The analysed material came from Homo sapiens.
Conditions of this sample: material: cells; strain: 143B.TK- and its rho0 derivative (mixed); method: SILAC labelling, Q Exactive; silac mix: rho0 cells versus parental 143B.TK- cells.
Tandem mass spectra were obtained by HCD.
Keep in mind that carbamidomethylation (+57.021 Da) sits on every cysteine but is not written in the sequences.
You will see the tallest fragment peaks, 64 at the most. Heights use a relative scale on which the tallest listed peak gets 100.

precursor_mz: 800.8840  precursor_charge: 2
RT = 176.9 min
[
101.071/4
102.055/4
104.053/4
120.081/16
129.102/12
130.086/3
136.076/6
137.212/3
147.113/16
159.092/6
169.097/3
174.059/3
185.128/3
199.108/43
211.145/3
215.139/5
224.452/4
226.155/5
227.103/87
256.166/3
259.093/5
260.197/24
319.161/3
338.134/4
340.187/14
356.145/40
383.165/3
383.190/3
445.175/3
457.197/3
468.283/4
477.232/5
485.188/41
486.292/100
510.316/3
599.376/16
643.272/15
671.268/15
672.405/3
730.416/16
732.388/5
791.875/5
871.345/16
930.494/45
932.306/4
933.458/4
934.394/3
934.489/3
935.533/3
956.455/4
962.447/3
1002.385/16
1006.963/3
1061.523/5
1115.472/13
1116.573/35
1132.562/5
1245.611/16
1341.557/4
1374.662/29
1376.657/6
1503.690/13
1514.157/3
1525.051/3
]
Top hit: PEEEWEAMLPELK, 99%
PTMs: none
Elemental formula: C72H109N15O24S
Theoretical neutral mass: 1599.7491 Da
Precursor error: +2.7 ppm
Share of listed intensity explained: 83%
Bonds covered: 10 of 12
Source protein: Condensin complex subunit 1 (NCAPD2, Q15021)
Location: 475-487
Stretches of unproven order: E6-A7, P10-E11
Identified fragments: y4 at 486.292 | b2 at 227.103 | y8 at 930.494 | a2 at 199.108 | b4 at 485.188 | b3 at 356.145 | y9 at 1116.573 | y11 at 1374.662 | y2 at 260.197 | y10 at 1245.611 | y6 at 730.416 | y5 at 599.376 | y1 at 147.113 | b8 at 1002.385 | b7 at 871.345 | a5 at 643.272 | b5 at 671.268 | int(LPE) at 340.187 | b9 at 1115.472 | y12 at 1503.690 | y1-H2O at 129.102 | imm W at 159.092 | int(EE) at 259.093 | precursor-H2O++ at 791.875 | imm M at 104.053 | y4-H2O at 468.283 | b11 at 1341.557 | imm E at 102.055 | b3-H2O at 338.134 | y1-NH3 at 130.086 | int(LP) at 211.145 | a4 at 457.197 | int(EEW) at 445.175